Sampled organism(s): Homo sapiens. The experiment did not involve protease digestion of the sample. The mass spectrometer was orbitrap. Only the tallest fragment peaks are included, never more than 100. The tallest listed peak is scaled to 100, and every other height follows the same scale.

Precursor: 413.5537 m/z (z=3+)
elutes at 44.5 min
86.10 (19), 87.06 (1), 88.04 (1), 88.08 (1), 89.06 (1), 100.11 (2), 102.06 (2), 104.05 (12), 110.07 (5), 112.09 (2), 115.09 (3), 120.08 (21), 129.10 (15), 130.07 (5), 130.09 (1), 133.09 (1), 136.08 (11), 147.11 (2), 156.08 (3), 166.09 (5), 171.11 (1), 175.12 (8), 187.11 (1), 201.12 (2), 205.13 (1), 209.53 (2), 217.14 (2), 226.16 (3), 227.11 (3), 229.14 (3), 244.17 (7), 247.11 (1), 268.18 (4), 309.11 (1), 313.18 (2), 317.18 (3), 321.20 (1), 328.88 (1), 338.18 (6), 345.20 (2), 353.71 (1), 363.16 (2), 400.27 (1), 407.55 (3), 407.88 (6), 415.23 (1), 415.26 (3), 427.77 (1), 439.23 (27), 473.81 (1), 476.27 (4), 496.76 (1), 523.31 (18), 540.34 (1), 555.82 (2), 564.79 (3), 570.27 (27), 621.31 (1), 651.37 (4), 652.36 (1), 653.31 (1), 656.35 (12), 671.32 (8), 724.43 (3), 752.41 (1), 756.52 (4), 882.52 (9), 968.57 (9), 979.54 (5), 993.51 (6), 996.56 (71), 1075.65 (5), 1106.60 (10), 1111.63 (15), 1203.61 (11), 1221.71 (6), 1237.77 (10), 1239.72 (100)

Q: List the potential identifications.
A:
1) KRWPTMTYR, probability 0.99

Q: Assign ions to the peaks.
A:
m/z 104.05: imm(M)
m/z 112.09: imm(R-NH3)
m/z 136.08: imm(Y)
m/z 175.12: y1
m/z 268.18: b2-NH3
m/z 338.18: y2
m/z 407.55: precursor-H2O³⁺
m/z 407.88: precursor-NH3³⁺
m/z 439.23: y3
m/z 570.27: y4
m/z 651.37: b5-H2O
m/z 652.36: b5-NH3
m/z 653.31: y5-H2O
m/z 671.32: y5

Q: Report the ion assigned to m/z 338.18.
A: It is y2 at m/z 338.18: the last 2 residues (YR), charge 1+.